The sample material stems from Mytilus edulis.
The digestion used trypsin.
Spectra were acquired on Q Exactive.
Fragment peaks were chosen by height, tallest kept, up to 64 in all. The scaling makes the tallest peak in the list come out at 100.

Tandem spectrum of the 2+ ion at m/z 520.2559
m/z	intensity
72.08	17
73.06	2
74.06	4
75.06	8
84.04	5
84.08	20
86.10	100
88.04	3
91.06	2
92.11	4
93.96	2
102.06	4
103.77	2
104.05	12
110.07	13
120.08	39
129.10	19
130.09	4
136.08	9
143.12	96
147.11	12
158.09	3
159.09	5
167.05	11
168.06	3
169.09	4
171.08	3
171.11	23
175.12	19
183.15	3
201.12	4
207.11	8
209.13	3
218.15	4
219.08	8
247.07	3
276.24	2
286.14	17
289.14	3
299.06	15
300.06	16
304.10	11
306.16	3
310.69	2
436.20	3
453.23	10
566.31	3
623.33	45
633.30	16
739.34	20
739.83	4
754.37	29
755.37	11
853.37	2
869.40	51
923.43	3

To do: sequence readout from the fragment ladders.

The precursor ion at m/z 520.2559 carries charge 2+, so its neutral mass is 1038.497 Da.

y ladder as read from the C-terminus, with water plus a proton (19.018) as the base:
y1 175.12: +156.10 = R
y2 306.16: +131.04 = M
y3 453.23: +147.07 = F
y4 566.31: +113.08 = L/I
y5 623.33: +57.02 = G
y6 754.37: +131.04 = M
y7 869.40: +115.03 = D
Last y ion to whole peptide (MH+): 170.10 = maybe A + V, or G + L/I; order not shown

b ladder (N-terminus first), start = proton (1.007):
b2 171.11: +170.10 = maybe A + V, or G + L/I; order not shown
b3 286.14: +115.03 = D

Result: [170.10]DMGLFMR, incomplete where a mass is shown. Leu and Ile weigh the same, so both are written L.

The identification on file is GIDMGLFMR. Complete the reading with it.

The gap of 170.10 is GI, calculated 170.106.
The whole peptide comes to 1038.499 Da, against 1038.497 measured.

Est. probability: 99%
Assignments:
| m/z | ion |
|---|---|
| 86.10 | Imm-L/I |
| 143.12 | a2 |
| 869.40 | y7 |
| 623.33 | y5 |
| 120.08 | Imm-F |
| 754.37 | y6 |
| 171.11 | b2 |
| 175.12 | y1 |
| 286.14 | b3 |
| 104.05 | Imm-M |
| 304.10 | int(DMG) |
| 453.23 | y3 |
| 219.08 | int(DM-CO) |
| 436.20 | y3-NH3 |
| 158.09 | y1-NH3 |
| 306.16 | y2 |
| 566.31 | y4 |
| 289.14 | y2-NH3 |
| 247.07 | int(DM) |
| 88.04 | Imm-D |